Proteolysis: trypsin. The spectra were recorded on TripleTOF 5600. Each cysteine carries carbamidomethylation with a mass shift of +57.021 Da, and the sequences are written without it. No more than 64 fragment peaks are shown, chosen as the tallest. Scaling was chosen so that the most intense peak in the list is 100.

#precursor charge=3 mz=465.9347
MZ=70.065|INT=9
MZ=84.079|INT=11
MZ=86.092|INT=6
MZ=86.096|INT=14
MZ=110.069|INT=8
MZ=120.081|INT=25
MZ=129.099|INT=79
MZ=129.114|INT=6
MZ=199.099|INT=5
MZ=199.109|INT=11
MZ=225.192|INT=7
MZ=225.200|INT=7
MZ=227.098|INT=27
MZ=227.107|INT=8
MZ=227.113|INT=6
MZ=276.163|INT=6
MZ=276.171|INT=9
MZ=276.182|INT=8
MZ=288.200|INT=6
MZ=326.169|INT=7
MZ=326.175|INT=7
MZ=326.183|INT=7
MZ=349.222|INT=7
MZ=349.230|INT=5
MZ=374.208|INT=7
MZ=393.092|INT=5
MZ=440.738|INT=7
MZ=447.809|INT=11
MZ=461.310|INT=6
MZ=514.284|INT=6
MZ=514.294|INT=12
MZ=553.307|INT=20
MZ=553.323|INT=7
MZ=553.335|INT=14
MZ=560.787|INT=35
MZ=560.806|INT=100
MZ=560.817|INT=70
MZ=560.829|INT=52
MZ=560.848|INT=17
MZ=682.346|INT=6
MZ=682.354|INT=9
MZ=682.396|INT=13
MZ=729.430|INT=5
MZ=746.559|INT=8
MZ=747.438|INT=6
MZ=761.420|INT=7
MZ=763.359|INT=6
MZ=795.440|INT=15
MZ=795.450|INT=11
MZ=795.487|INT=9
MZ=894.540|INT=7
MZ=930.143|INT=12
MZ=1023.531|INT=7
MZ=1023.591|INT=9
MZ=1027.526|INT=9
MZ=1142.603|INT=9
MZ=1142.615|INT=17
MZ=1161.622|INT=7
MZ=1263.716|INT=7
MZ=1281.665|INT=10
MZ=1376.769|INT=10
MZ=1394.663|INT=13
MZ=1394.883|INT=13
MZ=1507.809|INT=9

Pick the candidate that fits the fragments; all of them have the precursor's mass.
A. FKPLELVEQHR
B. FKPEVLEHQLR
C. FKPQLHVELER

Answer: B

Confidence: strong
Peak identities:
mz,ion
70.065,imm P
86.096,imm L/I
110.069,imm H
120.081,imm F
129.114,imm R
276.171,b2+
288.200,y2+
326.169,internal-PEV
374.208,y9+++
553.323,y4+
560.806,y9++
682.354,y5+
795.450,y6+